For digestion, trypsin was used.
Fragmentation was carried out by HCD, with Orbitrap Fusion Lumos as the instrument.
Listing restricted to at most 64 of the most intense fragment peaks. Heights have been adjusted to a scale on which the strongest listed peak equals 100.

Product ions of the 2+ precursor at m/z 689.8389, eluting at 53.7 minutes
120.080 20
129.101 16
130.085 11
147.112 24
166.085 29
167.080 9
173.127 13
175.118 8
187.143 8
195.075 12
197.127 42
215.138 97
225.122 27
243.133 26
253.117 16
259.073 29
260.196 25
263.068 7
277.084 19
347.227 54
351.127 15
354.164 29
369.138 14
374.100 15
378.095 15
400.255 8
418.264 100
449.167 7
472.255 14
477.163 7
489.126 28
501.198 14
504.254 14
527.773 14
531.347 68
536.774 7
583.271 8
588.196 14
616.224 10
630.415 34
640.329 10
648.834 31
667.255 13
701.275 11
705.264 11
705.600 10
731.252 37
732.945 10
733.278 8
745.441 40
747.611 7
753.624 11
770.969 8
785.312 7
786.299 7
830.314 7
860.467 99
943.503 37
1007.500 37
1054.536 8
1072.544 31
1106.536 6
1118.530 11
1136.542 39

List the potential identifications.
ELEM(ox)DDVIASLK [0.99]

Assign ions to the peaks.
| m/z | ion |
|---|---|
| 129.101 | y1-H2O |
| 130.085 | y1-NH3 |
| 147.112 | y1 |
| 215.138 | a2 |
| 225.122 | b2-H2O |
| 243.133 | b2 |
| 259.073 | int EM(ox)-H2O |
| 260.196 | y2 |
| 263.068 | int M(ox)D |
| 277.084 | int EM(ox) |
| 347.227 | y3 |
| 354.164 | b3-H2O |
| 378.095 | int M(ox)DD |
| 400.255 | y4-H2O |
| 418.264 | y4 |
| 472.255 | y9-CH4SO++ |
| 477.163 | int M(ox)DDV |
| 501.198 | b4-H2O |
| 504.254 | y9++ |
| 531.347 | y5 |
| 616.224 | b5-H2O |
| 630.415 | y6 |
| 731.252 | b6-H2O |
| 745.441 | y7 |
| 830.314 | b7-H2O |
| 860.467 | y8 |
| 943.503 | y9-CH4SO |
| 1007.500 | y9 |
| 1072.544 | y10-CH4SO |
| 1118.530 | y10-H2O |
| 1136.542 | y10 |